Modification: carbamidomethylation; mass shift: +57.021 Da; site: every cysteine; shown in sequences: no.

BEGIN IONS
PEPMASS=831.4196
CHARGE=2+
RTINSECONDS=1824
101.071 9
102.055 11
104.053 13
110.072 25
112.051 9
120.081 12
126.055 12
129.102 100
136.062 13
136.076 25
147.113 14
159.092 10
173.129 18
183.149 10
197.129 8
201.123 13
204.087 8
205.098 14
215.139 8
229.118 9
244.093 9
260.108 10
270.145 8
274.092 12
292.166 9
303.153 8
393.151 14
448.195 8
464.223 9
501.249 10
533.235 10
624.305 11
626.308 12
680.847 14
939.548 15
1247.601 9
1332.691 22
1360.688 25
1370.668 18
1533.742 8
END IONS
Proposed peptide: KYSNDDTRPVALPW [probable, 90%]
Elemental formula: C75H112N20O23; Error: +2.2 ppm; Explained intensity: 31%; Source protein: Elongation factor 1-gamma 2 (TEF4, P36008); Residues: 271-284; Protein's organism: Saccharomyces cerevisiae; Neutral mass: 1660.825 Da
Assignments: 136.08 = Y immonium, 159.09 = W immonium, 205.10 = y(1)+, 292.17 = b(2)+, 624.31 = b(11)++, 680.85 = b(12)++, 939.55 = y(8)+, 1247.60 = b(11)+, 1332.69 = a(12)+, 1360.69 = b(12)+, 1370.67 = y(12)+, 1533.74 = y(13)+

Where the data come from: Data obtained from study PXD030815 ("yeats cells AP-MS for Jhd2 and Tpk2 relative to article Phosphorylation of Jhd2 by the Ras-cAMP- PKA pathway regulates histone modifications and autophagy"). organism=Saccharomyces cerevisiae. Recorded for this sample: material: affinity-purified protein complexes from cell lysate; medium: YPD rich medium; time: grown to OD600 1.0; extract: anti-FLAG or IgG bead affinity purification, on-bead trypsin digest. Digested with trypsin. Data were collected with HCD fragmentation on Q Exactive HF.